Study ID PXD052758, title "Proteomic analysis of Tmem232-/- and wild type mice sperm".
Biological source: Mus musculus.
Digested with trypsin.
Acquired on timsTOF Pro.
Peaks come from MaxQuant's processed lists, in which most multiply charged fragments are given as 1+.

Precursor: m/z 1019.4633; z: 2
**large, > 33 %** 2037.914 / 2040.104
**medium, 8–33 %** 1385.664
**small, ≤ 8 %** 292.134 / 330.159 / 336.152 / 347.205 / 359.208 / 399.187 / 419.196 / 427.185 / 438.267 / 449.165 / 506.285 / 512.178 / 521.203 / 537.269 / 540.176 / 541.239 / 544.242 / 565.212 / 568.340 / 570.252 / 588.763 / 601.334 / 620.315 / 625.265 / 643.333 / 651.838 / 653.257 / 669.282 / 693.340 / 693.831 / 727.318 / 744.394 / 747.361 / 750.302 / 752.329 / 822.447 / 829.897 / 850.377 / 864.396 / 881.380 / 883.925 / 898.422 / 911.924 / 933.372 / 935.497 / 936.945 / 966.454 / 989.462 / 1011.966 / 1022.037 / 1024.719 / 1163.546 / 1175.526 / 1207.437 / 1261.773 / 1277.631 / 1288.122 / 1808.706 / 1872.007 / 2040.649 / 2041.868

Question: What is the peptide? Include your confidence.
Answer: SEYC[Carbamidomethyl]LPLGGYDYNPHPR (0.99)

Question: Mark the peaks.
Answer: 2037.91 -> prec, 1385.66 -> y12, 540.18 -> b4, 1175.53 -> y10, 693.34 -> y12^2+, 506.29 -> y4, 625.27 -> a5, 898.42 -> y7, 829.90 -> y14^2+, 653.26 -> b5, 750.30 -> b6, 620.32 -> y5, 881.38 -> y7-NH3

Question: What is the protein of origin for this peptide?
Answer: Synaptopodin-2 (Synpo2, E9Q1U2), residues 1235 to 1251.